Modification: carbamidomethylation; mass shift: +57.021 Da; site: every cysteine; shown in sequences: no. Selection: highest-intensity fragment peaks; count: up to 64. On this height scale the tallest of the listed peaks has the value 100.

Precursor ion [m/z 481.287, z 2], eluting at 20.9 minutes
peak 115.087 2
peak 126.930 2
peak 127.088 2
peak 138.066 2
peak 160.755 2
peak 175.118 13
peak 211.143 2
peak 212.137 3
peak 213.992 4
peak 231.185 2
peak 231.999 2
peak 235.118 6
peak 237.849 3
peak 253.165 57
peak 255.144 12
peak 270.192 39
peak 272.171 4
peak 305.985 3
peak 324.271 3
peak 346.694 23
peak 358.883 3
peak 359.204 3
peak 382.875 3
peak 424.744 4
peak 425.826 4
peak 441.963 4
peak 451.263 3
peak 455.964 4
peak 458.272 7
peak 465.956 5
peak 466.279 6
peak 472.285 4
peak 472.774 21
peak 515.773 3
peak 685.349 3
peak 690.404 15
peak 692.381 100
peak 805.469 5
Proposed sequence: LRPHVSPR, 99%
PTMs: none | Calculated mass: 960.5617 Da | Backbone bonds with an ion: 6 of 7 | Source protein: Transcription factor RelB (RELB, Q01201) | Neutral mass: 960.559 Da
Interpreted peaks: 175.118 = y1 | 235.118 = internal PH | 253.165 = b2-NH3 | 255.144 = y2-NH3 | 270.192 = b2 | 272.171 = y2 | 346.694 = y6++ | 359.204 = y3 | 424.744 = y7++ | 458.272 = y4 | 472.285 = precursor-H2O++ | 472.774 = precursor-NH3++ | 690.404 = b6 | 692.381 = y6

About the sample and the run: Taxonomy: Homo sapiens. The digesting enzyme was trypsin. Tandem mass spectra were obtained by HCD.